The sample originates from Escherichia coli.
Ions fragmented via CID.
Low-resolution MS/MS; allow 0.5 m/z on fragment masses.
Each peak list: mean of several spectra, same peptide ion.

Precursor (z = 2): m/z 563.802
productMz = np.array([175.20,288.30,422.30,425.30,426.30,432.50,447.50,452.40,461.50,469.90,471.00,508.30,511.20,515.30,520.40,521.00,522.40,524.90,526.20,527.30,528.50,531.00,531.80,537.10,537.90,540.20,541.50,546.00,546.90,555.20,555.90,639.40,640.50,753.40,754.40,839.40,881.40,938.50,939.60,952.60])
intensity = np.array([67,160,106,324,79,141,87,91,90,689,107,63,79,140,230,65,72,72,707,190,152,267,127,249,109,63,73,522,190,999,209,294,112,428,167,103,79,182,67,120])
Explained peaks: 175.20 y(1) | 288.30 y(2) | 425.30 y(3) | 426.30 y(3) iso1 | 469.90 y(8)++ | 508.30 y(4)-H2O | 511.20 y(9)-H2O++ | 520.40 y(9)++ | 526.20 y(4) | 527.30 y(4) iso1 | 555.20 precursor-H2O++ | 639.40 y(5) | 640.50 y(5) iso1 | 753.40 y(6) | 754.40 y(6) iso1 | 839.40 b(8) | 881.40 y(7) | 938.50 y(8) | 939.60 y(8) iso1 | 952.60 b(9)
Likeliest peptide: STGQNLTHLR
Assignment confidence: high, 99%
PTMs: none
Theoretical neutral mass: 1125.5891 Da
Cleavages seen: 9 of 9
Organism: Escherichia coli
Order not fixed by the main ion series: none